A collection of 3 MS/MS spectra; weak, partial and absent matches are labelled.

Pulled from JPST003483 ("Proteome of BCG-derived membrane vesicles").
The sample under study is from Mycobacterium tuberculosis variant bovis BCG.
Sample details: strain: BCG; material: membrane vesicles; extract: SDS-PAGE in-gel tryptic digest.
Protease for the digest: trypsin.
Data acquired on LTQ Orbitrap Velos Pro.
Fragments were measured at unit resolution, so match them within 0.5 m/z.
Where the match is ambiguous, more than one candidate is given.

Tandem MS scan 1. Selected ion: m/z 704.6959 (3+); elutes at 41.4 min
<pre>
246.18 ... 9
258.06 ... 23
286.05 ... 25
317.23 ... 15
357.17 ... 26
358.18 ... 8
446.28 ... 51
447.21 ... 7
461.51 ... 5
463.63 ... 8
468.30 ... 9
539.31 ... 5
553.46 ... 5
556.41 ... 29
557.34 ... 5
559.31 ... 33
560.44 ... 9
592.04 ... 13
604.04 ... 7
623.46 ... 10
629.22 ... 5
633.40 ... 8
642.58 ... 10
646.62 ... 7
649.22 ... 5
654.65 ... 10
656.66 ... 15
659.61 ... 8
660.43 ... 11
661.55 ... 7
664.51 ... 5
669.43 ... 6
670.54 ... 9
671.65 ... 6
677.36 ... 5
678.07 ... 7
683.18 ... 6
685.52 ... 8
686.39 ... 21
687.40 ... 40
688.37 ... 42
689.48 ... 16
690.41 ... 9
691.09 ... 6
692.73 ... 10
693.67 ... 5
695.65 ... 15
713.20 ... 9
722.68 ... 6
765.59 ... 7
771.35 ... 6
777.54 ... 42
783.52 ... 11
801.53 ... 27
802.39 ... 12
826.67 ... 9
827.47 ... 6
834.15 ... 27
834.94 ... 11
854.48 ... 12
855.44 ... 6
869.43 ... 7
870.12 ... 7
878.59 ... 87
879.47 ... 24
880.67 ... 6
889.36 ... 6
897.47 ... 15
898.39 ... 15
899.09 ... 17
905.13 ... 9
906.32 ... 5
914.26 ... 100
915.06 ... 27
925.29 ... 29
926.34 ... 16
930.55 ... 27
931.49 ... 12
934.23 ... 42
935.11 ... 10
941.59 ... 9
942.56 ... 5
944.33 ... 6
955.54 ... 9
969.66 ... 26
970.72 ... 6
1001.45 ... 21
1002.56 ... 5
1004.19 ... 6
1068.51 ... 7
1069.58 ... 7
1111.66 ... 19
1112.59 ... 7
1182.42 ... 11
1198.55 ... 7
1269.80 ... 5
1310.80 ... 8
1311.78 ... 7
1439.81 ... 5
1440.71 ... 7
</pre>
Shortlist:
1) [Carbamidomethyl]-DLAPVTEAAWAEIELEAAR	more likely than not, 70%
2) D[Carbamidomethyl]LAPVTEAAWAEIELEAAR	less likely, 15%
3) none of these	less likely, 15%
Assignments for the first candidate: 246.18: y2+, 258.06: a2+, 286.05: b2+, 317.23: y3+, 357.17: b3+, 358.18: b3+ isotope, 446.28: y4+, 447.21: y4+ isotope, 463.63: b9++, 553.46: b5+, 556.41: b10++, 559.31: y5+, 560.44: y5+ isotope, 592.04: b11++, 656.66: b12++ or y12-H2O++, 688.37: y6+, 689.48: y6+ isotope, 713.20: b13++, 777.54: b14++, 783.52: b7+ or y7-H2O+, 801.53: y7+, 802.39: y7+ isotope, 834.15: b15++, 854.48: b8+, 855.44: b8+ isotope, 878.59: y16++, 898.39: b16++, 905.13: y17-H2O++, 914.26: y17++, 925.29: b9+ or b17-H2O++, 930.55: y8+, 931.49: y8+ isotope, 934.23: b17++, 969.66: b18++, 1001.45: y9+, 1002.56: y9+ isotope, 1111.66: b10+, 1112.59: b10+ isotope, 1182.42: b11+, 1440.71: y13-H2O+

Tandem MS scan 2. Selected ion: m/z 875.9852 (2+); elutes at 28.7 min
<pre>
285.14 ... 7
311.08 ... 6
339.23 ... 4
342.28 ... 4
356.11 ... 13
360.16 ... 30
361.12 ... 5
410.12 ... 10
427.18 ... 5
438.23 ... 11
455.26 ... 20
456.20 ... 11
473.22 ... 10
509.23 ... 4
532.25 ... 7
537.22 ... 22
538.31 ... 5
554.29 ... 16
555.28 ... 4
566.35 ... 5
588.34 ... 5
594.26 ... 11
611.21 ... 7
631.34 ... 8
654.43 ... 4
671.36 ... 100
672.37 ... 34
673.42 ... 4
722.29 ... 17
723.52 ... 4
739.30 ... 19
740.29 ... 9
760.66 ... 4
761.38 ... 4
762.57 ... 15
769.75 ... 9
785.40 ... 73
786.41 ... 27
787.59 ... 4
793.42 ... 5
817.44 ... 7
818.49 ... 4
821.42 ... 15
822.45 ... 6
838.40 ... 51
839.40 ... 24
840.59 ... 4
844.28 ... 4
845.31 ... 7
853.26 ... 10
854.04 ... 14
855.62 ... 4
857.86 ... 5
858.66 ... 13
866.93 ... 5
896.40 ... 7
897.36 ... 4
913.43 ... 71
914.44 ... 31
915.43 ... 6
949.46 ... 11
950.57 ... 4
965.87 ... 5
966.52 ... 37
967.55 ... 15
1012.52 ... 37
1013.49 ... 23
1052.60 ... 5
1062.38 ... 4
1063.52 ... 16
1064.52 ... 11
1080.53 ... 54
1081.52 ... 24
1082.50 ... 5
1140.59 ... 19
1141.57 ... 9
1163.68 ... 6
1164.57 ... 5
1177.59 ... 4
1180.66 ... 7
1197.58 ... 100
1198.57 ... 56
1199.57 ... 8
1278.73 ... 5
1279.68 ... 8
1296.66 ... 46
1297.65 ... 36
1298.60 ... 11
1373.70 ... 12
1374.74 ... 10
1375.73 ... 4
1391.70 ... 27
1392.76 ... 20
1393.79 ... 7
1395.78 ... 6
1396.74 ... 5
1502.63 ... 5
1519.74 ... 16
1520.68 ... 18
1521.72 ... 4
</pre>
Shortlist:
1) [Carbamidomethyl]-GLGAVVGQVQNPTIQGR	more likely than not, 80%
2) none of these	less likely, 20%
Assignments: 285.14: b3+, 356.11: b4+, 360.16: y3+, 361.12: y3+ isotope, 427.18: a5+, 438.23: b5-NH3+, 455.26: b5+, 473.22: y4+, 537.22: b6-NH3+, 538.31: b6-NH3+ isotope, 554.29: b6+, 555.28: b6+ isotope, 594.26: b7-NH3+, 611.21: b7+, 671.36: y6+, 672.37: y6+ isotope, 722.29: b8-NH3+, 739.30: b8+, 740.29: b8+ isotope, 762.57: y15++, 785.40: y7+, 786.41: y7+ isotope, 821.42: b9-NH3+, 822.45: b9-NH3+ isotope, 838.40: b9+, 839.40: b9+ isotope, 866.93: precursor-H2O++, 896.40: y8-NH3+, 897.36: y8-NH3+ isotope, 913.43: y8+, 914.44: y8+ isotope, 949.46: b10-NH3+, 950.57: b10-NH3+ isotope, 966.52: b10+, 967.55: b10+ isotope, 1012.52: y9+, 1013.49: y9+ isotope, 1052.60: a11+, 1063.52: b11-NH3+, 1064.52: b11-NH3+ isotope, 1080.53: b11+, 1081.52: b11+ isotope, 1140.59: y10+, 1141.57: y10+ isotope, 1177.59: b12+, 1180.66: y11-NH3+, 1197.58: y11+, 1198.57: y11+ isotope, 1279.68: y12-NH3+, 1296.66: y12+, 1297.65: y12+ isotope, 1373.70: b14-H2O+, 1391.70: b14+, 1392.76: b14+ isotope, 1395.78: y13+, 1396.74: y13+ isotope, 1519.74: b15+, 1520.68: b15+ isotope

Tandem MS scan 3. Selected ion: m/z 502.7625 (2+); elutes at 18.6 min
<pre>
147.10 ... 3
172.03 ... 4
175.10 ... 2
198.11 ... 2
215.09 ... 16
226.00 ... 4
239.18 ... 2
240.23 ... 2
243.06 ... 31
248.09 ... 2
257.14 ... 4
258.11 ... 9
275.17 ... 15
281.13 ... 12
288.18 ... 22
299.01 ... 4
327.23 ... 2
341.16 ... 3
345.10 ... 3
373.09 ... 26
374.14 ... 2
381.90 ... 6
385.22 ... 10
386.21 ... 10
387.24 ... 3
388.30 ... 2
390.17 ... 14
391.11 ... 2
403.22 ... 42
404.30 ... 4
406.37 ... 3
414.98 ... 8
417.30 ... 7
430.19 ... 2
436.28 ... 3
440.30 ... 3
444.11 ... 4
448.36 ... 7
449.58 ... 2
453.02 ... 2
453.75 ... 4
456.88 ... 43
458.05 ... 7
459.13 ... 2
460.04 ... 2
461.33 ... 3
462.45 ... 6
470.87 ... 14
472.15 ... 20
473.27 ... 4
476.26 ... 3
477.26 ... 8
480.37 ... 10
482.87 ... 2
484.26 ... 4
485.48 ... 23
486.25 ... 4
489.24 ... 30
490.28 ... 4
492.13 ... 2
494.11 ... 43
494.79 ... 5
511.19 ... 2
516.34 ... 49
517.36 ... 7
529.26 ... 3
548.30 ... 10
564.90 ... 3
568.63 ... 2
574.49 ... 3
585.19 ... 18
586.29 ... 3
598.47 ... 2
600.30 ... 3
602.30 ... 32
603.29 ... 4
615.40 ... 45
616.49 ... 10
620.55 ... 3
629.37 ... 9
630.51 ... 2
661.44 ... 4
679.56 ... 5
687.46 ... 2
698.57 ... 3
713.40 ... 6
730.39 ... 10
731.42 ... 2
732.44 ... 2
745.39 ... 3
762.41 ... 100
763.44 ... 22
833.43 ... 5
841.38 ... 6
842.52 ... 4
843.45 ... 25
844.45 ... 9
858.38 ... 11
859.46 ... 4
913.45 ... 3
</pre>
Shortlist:
1) [Carbamidomethyl]-NAM[Oxidation]VLQQK	more likely than not, 75%
2) none of these	less likely, 25%
Assignments: 147.10: y1+, 172.03: b1+, 215.09: a2+, 226.00: b2-NH3+, 243.06: b2+, 257.14: y2-H2O+, 258.11: y2-NH3+, 275.17: y2+, 373.09: b3-NH3+, 374.14: b3-NH3+ isotope, 385.22: y3-H2O+, 386.21: y3-NH3+, 387.24: y3-NH3+ isotope, 390.17: b3+, 391.11: b3+ isotope, 403.22: y3+, 404.30: y3+ isotope, 472.15: b4-NH3+, 473.27: b4-NH3+ isotope, 489.24: b4+, 490.28: b4+ isotope, 494.11: precursor-H2O++, 516.34: y4+, 517.36: y4+ isotope, 585.19: b5-NH3+, 586.29: b5-NH3+ isotope, 602.30: b5+, 603.29: b5+ isotope, 615.40: y5+, 616.49: y5+ isotope, 713.40: b6-NH3+, 730.39: b6+, 731.42: b6+ isotope, 745.39: y6-NH3+, 762.41: y6+, 763.44: y6+ isotope, 833.43: y7+, 841.38: b7-NH3+, 858.38: b7+, 859.46: b7+ isotope